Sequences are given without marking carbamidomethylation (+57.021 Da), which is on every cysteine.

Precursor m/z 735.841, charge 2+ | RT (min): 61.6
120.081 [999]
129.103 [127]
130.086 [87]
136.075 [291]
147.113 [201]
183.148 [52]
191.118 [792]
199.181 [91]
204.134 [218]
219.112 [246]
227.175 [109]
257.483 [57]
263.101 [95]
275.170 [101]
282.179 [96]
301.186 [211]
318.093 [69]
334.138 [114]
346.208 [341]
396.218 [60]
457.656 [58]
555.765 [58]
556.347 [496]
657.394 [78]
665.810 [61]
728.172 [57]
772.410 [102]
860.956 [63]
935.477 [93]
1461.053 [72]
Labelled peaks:
m/z 147.113: y1 +K
m/z 204.134: y2 +G
m/z 275.170: y3 +A
m/z 346.208: y4 +A
m/z 556.347: y6 +PI
m/z 657.394: y7 +T
m/z 772.410: y8 +D
m/z 935.477: y9 +Y
m/z 219.112: b2 +AF
m/z 334.138: b3 +D
m/z 129.103: y1-H2O
m/z 130.086: y1-NH3
m/z 191.118: a2
m/z 263.101: internal-FD
m/z 282.179: internal-PIA
m/z 318.093: internal-DDS
m/z 120.081: imm. F
m/z 136.075: imm. Y
Proposed peptides: {"AFDDSYDTPIAAGK": "99%"}
Formula: C65H95N15O24 | Calculated mass: 1469.6674 Da | Share of listed intensity explained: 83% | Bond coverage: 10 of 13 | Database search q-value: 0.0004

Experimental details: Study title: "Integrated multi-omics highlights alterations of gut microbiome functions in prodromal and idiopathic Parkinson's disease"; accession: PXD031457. Sample details: organism: human gut metagenome; material: feces. Enzymatic digestion was performed using trypsin. For these measurements the instrument was Q Exactive HF.